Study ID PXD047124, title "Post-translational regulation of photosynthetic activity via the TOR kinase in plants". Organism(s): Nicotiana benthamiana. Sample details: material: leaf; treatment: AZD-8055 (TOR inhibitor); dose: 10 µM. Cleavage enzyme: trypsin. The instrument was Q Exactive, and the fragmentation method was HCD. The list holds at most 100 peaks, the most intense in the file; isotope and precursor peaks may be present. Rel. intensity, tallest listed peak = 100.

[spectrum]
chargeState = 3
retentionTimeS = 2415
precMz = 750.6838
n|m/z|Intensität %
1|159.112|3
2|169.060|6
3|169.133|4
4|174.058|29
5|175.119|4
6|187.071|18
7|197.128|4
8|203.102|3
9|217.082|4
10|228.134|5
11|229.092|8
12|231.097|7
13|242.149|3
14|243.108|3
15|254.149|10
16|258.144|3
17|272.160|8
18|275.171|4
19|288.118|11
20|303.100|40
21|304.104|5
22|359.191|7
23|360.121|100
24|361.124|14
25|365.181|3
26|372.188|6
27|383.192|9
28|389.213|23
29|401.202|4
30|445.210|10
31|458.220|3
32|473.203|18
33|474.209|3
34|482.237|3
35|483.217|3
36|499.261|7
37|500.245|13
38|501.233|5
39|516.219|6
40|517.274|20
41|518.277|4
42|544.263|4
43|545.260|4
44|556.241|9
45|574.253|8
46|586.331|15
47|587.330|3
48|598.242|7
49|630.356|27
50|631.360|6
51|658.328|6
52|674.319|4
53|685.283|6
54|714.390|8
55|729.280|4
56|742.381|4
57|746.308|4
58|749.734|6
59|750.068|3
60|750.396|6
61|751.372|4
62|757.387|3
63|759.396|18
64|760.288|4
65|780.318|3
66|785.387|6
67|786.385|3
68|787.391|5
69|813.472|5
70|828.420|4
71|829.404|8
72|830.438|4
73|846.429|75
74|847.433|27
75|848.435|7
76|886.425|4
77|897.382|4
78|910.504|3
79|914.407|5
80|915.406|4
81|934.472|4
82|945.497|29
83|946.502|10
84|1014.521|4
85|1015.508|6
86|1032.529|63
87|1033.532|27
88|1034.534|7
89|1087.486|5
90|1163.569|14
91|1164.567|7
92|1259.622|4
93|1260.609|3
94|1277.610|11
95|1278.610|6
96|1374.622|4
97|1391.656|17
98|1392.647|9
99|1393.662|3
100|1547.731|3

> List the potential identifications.
1. (+42.01)-MEGITEGVNNMSVSEIQNQK: confident

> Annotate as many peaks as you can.
- 169.060: internal EG-18
- 174.058: b1
- 187.071: internal EG
- 203.102: internal TE-28
- 217.082: internal SE
- 229.092: internal NN
- 231.097: internal TE
- 242.149: internal IQ
- 243.108: internal QN
- 254.149: internal GIT-18
- 258.144: y2-17
- 272.160: internal GIT
- 275.171: y2
- 288.118: internal TEG
- 303.100: b2
- 304.104: b2 M+1
- 360.121: b3
- 361.124: b3 M+1
- 372.188: y3-17
- 389.213: y3
- 401.202: internal EGIT
- 445.210: a4
- 458.220: internal SEIQ
- 473.203: b4
- 474.209: b4 M+1
- 499.261: y4-18
- 500.245: y4-17
- 517.274: y4
- 518.277: y4 M+1
- 556.241: b5-18
- 574.253: b5
- 630.356: y5
- 631.360: y5 M+1
- 685.283: b6-18
- 759.396: y6
- 828.420: y7-18
- 829.404: y7-17
- 846.429: y7
- 847.433: y7 M+1
- 848.435: y7 M+2
- 945.497: y8
- 946.502: y8 M+1
- 1014.521: y9-18
- 1015.508: y9-17
- 1032.529: y9
- 1033.532: y9 M+1
- 1034.534: y9 M+2
- 1163.569: y10
- 1164.567: y10 M+1
- 1277.610: y11
- 1278.610: y11 M+1
- 1374.622: y12-17
- 1391.656: y12
- 1547.731: y14